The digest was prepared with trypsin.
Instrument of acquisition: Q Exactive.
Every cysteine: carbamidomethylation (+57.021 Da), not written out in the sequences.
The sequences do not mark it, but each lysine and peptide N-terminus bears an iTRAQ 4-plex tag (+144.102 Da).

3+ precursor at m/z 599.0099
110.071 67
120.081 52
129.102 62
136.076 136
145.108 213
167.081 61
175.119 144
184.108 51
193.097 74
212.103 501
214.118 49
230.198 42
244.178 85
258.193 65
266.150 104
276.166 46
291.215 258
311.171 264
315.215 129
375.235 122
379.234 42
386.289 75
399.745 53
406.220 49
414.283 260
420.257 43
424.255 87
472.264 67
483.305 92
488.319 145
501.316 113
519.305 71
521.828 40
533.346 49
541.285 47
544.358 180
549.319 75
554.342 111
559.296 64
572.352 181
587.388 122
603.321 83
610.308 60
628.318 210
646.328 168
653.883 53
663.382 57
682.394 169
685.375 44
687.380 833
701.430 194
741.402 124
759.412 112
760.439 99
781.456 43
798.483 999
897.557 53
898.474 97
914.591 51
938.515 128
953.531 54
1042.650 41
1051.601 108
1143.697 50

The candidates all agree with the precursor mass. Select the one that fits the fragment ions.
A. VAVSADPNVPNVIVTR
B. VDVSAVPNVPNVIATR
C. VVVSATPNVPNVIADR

It is A, VAVSADPNVPNVIVTR.

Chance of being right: 99%
What each peak is: 145.108: intact tag | 175.119: y1 | 184.108: PN-CO internal | 212.103: PN internal | 214.118: NV internal | 244.178: b1 | 276.166: y2 | 311.171: PNV internal | 315.215: b2 | 375.235: y3 | 386.289: a3 | 399.745: y7^2 | 414.283: b3 | 424.255: PNVI internal | 483.305: b4-H2O | 488.319: y4 | 501.316: b4 | 544.358: a5 | 554.342: b5-H2O | 572.352: b5 | 587.388: y5 | 687.380: b6 | 701.430: y6 | 781.456: y7-NH3 | 798.483: y7 | 897.557: y8 | 898.474: b8